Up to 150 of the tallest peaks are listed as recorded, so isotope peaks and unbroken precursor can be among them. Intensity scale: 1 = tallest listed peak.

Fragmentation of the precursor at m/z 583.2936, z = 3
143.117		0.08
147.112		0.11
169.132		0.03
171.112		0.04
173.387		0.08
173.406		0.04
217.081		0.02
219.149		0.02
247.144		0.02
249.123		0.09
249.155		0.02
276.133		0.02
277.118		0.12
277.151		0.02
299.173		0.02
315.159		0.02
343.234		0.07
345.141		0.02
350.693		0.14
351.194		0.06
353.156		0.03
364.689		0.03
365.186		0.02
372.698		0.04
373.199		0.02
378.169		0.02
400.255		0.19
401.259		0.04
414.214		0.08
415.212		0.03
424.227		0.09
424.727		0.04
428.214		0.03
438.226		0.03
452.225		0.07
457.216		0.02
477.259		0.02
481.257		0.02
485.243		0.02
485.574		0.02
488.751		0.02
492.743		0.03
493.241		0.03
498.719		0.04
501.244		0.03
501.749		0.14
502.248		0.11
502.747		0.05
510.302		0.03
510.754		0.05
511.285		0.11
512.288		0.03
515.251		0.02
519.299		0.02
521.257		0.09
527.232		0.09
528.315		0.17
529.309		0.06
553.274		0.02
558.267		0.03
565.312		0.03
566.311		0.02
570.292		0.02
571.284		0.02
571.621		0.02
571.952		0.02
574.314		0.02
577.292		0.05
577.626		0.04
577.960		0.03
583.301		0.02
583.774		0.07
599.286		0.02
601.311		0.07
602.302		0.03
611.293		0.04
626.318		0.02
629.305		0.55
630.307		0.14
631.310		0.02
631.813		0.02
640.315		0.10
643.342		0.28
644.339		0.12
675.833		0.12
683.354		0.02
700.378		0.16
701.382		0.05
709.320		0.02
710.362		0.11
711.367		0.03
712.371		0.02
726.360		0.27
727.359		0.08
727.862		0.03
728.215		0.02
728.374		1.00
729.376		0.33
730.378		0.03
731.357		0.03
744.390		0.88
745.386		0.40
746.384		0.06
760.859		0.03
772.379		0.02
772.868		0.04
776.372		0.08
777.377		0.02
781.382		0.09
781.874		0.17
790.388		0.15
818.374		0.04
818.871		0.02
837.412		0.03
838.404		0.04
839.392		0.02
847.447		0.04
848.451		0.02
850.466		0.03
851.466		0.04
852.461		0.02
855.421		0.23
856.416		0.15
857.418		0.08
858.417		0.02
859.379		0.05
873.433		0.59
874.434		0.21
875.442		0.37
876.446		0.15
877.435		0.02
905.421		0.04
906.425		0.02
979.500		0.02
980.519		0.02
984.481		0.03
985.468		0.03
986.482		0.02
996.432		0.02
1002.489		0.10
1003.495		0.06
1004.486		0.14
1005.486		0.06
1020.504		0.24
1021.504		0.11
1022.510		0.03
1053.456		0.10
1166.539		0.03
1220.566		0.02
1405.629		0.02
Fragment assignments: 728.37 = b7, 744.39 = y7, 873.43 = y8, 629.31 = b6, 745.39 = y7 13C, 875.44 = b8, 729.38 = b7 13C, 643.34 = y6, 1020.50 = y9, 855.42 = y8-H2O, 874.43 = p²⁺, 400.26 = y4, 528.32 = y5, 700.38 = a7, 876.45 = b8 13C, 630.31 = b6 13C, 1004.49 = b9, 501.75 = y9-H2O²⁺, 277.12 = int FQ[Deamidated], 502.25 = y9-H2O²⁺ 13C, 147.11 = y1, 710.36 = b7-H2O, 1021.50 = y9 13C, 511.29 = y5-NH3, 1002.49 = y9-H2O, 249.12 = int FQ[Deamidated]-CO, 414.21 = b3, 143.12 = int AV-CO, 601.31 = a6, 343.23 = y3, 746.38 = y7 13C2, 1003.50 = y9-H2O 13C, 1005.49 = b9 13C, 701.38 = a7 13C, 577.29 = p-H2O³⁺, 510.75 = y9²⁺, 502.75 = y9-H2O²⁺ 13C2, 611.29 = b6-H2O, 847.45 = a8, 401.26 = y4 13C, 577.63 = p-H2O³⁺ 13C, 372.70 = y7²⁺, 171.11 = int AV, 364.69 = b7²⁺, 428.21 = y8-H2O²⁺, 558.27 = b5, 730.38 = b7 13C2, 577.96 = p-H2O³⁺ 13C2, 501.24 = b4, 1022.51 = y9 13C2, 438.23 = b8²⁺, 711.37 = b7-H2O 13C, 353.16 = int HSGA, 512.29 = y5-NH3 13C, 712.37 = b7-H2O 13C2, 631.31 = b6 13C2, 1405.63 = b13, 373.20 = y7²⁺ 13C, 217.08 = int TD, 219.15 = int VF-CO, 1220.57 = b11, 315.16 = b6²⁺, 553.27 = b10²⁺, 378.17 = int FQ[Deamidated]T, 626.32 = y6-NH3, 848.45 = a8 13C, 345.14 = int TDQ, 247.14 = int VF
Candidate sequences:
- YLHSGAVFQ[Deamidated]TDQGPVK | 99%
Calculated monoisotopic mass: 1746.8577 Da
Precursor mass error: +0.7 ppm
Share of listed intensity explained: 69%
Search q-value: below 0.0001
Measured neutral mass: 1746.859 Da
Order taken from the database: Y1-H3, P14-V15

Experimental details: Derived from Ferrimicrobium acidiphilum DSM 19497. Sample conditions: run type: fraction series; strain: DSM 19497; material: cells; fraction: basic reverse phase fraction 09. The protease here was trypsin. The fragmentation method was HCD, and the measurements were made on Orbitrap Fusion.